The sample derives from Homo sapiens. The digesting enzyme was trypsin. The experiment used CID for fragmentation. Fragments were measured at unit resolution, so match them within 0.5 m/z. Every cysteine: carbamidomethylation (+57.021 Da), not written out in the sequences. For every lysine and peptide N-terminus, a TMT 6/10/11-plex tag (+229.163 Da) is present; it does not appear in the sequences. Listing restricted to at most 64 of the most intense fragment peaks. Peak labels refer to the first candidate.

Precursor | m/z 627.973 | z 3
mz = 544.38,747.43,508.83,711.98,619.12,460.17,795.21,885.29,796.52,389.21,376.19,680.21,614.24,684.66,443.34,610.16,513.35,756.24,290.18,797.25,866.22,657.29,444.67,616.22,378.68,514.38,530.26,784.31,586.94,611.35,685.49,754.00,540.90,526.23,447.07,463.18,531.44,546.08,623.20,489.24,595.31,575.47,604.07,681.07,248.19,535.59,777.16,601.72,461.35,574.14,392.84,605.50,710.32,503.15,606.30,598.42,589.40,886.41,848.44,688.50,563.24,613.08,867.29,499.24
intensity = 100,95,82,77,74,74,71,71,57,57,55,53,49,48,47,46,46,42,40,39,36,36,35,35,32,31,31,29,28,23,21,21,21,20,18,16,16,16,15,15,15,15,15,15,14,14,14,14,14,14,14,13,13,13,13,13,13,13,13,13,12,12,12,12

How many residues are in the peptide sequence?
It contains 16 residues.

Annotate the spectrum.
290.18 = y(2)+ +DR; 389.21 = y(3)+ +V; 460.17 = y(4)+ +A; 623.20 = y(5)+ +Y; 680.21 = y(6)+ +G; 795.21 = y(7)+ +D; 866.22 = y(8)+ +A; 499.24 = y(9)++ +M; 613.08 = y(11)++ +VE; 526.23 = b(4)+; 657.29 = b(5)+ +M; 756.24 = b(6)+ +V; 885.29 = b(7)+ +E; 508.83 = b(8)++ +M; 544.38 = b(9)++ +A; 601.72 = b(10)++ +D; 711.98 = b(12)++ +GY; 747.43 = b(13)++ +A; 797.25 = b(14)++ +V; 777.16 = y(7)-H2O+; 461.35 = y(4)+ isotope; 681.07 = y(6)+ isotope; 867.29 = y(8)+ isotope; 886.41 = b(7)+ isotope

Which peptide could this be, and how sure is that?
{"PGAAMVEMADGYAVDR": "confident, 99%"}

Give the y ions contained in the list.
y2, y3, y4, y5, y6, y7, y8, y9 and y11.

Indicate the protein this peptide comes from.
Heterogeneous nuclear ribonucleoprotein L (HNRNPL, P14866), residues 419 to 434.

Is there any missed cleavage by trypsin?
None were missed.

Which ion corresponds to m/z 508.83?
m/z 508.83 is assigned as b(8)++, that is, the first 8 residues (PGAAMVEM), charge 2+.